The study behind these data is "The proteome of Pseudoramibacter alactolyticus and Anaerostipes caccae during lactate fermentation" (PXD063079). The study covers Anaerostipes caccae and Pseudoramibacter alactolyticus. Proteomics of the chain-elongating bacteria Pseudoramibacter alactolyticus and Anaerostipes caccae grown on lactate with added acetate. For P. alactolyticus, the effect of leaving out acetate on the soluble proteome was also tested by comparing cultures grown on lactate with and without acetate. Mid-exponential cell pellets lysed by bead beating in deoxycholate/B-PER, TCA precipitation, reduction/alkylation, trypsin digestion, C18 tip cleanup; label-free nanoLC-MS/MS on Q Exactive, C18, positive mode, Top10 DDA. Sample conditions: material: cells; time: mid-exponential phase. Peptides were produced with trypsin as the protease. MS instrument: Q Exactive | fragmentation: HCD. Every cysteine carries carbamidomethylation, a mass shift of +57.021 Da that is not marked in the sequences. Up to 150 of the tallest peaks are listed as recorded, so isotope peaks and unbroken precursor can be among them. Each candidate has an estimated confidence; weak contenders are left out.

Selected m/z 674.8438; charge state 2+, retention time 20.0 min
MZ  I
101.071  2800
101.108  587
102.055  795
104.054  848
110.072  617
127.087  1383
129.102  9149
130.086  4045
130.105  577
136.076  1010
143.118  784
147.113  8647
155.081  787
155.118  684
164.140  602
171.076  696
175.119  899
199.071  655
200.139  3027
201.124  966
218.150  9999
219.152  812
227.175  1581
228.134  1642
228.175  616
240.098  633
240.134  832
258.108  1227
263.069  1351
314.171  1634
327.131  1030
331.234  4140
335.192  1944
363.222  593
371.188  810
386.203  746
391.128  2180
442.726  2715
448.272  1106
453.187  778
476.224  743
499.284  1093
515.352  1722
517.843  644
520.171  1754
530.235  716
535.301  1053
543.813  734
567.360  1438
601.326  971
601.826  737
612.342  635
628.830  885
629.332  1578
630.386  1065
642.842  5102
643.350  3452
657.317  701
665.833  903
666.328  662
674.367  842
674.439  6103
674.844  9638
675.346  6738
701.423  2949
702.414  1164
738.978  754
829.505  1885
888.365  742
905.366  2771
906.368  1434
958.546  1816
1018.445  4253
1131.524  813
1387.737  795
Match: M[Oxidation]DQEKADAILAK
Match probability: 0.99
Close rivals: none in contention
Modifications: oxidation on M1
Chemical formula: C56H97N15O21S
Calculated mass: 1347.6704 Da
Mass error: +1.9 ppm
Intensity explained: 71%
Bonds covered: 11 of 11
From protein: 3-hydroxybutyryl-CoA dehydrogenase (ANACAC_00254, B0M9N2)
Protein positions: 57-68
Protein's organism: Anaerostipes caccae
Precursor neutral mass: 1347.673 Da
Annotation: 218.150 = y2+, 674.844 = precursor++, 129.102 = y1-H2O+, 147.113 = y1+, 675.346 = precursor++ isotope, 642.842 = precursor-CH4SO++, 1018.445 = b9+, 331.234 = y3+, 130.086 = y1-NH3+, 200.139 = y2-H2O+, 701.423 = y7+, 101.071 = immonium Q, 905.366 = b8+, 391.128 = b3+, 829.505 = y8+, 958.546 = y9+, 520.171 = b4+, 515.352 = y5+, 227.175 = int. IL, 906.368 = b8+ isotope, 263.069 = b2+, 258.108 = int. QE, 630.386 = y6+, 535.301 = y10-NH3++, 327.131 = b3-CH4SO+, 601.326 = y11++, 201.124 = y2-NH3+, 665.833 = precursor-H2O++, 104.054 = immonium M, 1131.524 = b10+, 219.152 = y2+ isotope, 102.055 = immonium E, 453.187 = b8++, 386.203 = int. QEK, 601.826 = y11++ isotope, 543.813 = y10++, 199.071 = b2-CH4SO+, 240.098 = int. QE-H2O, 101.108 = immonium K, 130.105 = y1-H2O+ isotope